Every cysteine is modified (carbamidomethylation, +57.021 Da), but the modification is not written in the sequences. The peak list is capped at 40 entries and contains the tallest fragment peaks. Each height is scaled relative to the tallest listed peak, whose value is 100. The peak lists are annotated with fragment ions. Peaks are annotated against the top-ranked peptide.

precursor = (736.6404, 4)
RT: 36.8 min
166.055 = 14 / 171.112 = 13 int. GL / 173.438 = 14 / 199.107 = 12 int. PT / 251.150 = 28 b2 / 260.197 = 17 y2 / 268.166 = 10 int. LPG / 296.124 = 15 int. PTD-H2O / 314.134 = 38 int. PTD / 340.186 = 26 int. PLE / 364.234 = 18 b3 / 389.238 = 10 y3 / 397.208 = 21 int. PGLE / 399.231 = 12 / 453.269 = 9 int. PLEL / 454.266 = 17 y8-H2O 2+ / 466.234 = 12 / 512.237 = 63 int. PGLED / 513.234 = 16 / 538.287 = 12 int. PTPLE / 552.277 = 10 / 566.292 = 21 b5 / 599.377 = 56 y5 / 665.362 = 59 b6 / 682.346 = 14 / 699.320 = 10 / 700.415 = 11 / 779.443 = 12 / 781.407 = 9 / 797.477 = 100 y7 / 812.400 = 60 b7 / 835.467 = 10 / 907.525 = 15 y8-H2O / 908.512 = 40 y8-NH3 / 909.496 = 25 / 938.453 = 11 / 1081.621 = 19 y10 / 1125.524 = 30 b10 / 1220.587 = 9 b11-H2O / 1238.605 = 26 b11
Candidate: IHISDVM(+15.99)PTDLPGLEDLGVQPTPLELK (secure, 99%)
Modified residues: oxidation on M7 | Chemical formula: C131H215N31O43S | Monoisotopic mass: 2942.5311 Da | Precursor error: +0.5 ppm | Share of listed intensity explained: 80% | Backbone bonds with an ion: 12 of 26 | Protein match: NADH dehydrogenase [ubiquinone] 1 alpha subcomplex subunit 9, mitochondrial (Ndufa9, Q9DC69) | Taxon: Mus musculus | Measured neutral mass: 2942.532 Da

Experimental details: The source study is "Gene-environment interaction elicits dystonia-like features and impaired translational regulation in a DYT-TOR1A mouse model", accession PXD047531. Organism: Mus musculus. The study tests whether a peripheral nerve crush injury triggers dystonia-like movement in mice carrying the DYT-TOR1A knock-in mutation, compared with wild-type mice. Cortex, striatum and cerebellum from injured and naive animals were profiled by proteomics as part of a multi-omic analysis. Conditions of this sample: material: cerebral cortex; treatment: naive (no nerve injury); fraction: 5. The digest was prepared with trypsin. Instrument used: Orbitrap Fusion. Fragmentation used: HCD.